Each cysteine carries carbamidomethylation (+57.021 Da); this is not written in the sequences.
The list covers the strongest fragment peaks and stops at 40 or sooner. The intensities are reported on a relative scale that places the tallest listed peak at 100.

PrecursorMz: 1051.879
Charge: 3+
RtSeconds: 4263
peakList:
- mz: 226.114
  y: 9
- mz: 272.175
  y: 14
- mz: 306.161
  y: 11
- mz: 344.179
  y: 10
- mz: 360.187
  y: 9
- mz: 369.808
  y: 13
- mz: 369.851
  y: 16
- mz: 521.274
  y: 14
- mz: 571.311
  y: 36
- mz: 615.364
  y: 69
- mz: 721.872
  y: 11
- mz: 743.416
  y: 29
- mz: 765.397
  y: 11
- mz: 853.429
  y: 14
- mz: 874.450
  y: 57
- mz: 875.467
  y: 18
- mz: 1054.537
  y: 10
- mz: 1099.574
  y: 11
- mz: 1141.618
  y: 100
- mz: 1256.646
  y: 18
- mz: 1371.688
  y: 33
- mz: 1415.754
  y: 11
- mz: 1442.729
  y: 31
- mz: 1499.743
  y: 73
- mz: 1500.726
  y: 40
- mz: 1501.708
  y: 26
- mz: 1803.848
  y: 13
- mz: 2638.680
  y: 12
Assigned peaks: 306.161 -> y2 +MR; 615.364 -> y5 +PLV; 743.416 -> y6 +Q; 874.450 -> y7 +M; 1141.618 -> y10 +PAV; 571.311 -> y10++; 1256.646 -> y11 +D; 1371.688 -> y12 +D; 1499.743 -> y14 +GA; 1099.574 -> b11; 1442.729 -> b14 +TLE; 721.872 -> b14++; 853.429 -> b9-H2O; 1415.754 -> b28-H2O++; 344.179 -> TLE internal
ID: IDKALADSGDLTLELVGADDPAVMQPLVMR
Confidence: 90%
Monoisotopic mass: 3152.6097 Da
Share of listed intensity explained: 71%
From protein: TraB superfamily protein (CCNA_02312, A0A0H3CA42)
Position in protein: 64-93
Observed mass: 3152.615 Da
Residues whose order the peaks leave open: I1-L11, T12-E14, L15-V16, G17-A18, P21-V23, P26-V28, M29-R30

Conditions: The sample material stems from Caulobacter vibrioides. The sample: strain: NA1000 derivative; material: cells; extract: anti-FLAG co-immunoprecipitation after formaldehyde crosslinking. Proteins were cut into peptides with trypsin. Tandem mass spectra were obtained on Q Exactive Plus by means of HCD fragmentation.